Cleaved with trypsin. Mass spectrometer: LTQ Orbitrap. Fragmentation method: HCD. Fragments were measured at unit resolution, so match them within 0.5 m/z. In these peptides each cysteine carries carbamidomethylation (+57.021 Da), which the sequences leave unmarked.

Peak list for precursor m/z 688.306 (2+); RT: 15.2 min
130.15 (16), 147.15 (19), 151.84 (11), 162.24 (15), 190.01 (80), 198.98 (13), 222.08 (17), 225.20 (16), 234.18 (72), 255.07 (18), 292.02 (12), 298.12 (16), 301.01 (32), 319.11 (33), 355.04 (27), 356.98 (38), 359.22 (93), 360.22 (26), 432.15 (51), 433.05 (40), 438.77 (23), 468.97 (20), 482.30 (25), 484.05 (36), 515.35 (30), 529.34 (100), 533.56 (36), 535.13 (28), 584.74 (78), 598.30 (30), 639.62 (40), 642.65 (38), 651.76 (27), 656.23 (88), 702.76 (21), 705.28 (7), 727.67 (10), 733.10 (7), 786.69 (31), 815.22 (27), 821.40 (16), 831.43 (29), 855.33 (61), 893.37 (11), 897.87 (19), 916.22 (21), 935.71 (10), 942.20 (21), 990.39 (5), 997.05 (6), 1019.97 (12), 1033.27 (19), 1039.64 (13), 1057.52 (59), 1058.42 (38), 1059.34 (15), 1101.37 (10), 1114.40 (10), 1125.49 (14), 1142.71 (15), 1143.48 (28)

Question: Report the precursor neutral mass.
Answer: With 1.00728 as the proton mass, (m/z − 1.00728) × 2 = 1374.597 Da.

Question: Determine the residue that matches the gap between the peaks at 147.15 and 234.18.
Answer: The gap comes to 87.03. The residue that fits is serine (S), residue mass 87.03.

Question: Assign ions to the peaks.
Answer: {"y1 +K": 147.15, "y2 +S": 234.18, "y7": 831.43, "y9 +PE": 1057.52, "y9^2+": 529.34, "b1 +[Acetyl]-M[Oxidation]": 190.01, "b2 +E": 319.11, "y1-NH3": 130.15, "b2-H2O": 301.01, "b5-H2O": 656.23, "b9-NH3": 1125.49, "y9 iso1": 1058.42}

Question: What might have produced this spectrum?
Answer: [Acetyl]-M[Oxidation]EPEEKNPESK
Match probability: 0.99

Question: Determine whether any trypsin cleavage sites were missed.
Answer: The count is 1, after K6.

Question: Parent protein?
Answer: Choline transporter-like protein 2 (slc44a2, A0A8M2BD93), residues 1 to 11.

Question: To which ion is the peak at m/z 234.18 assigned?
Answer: You are looking at y2 at m/z 234.18, which corresponds to the last 2 residues (SK), charge 1+.

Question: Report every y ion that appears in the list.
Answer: y1, y2, y7 and y9.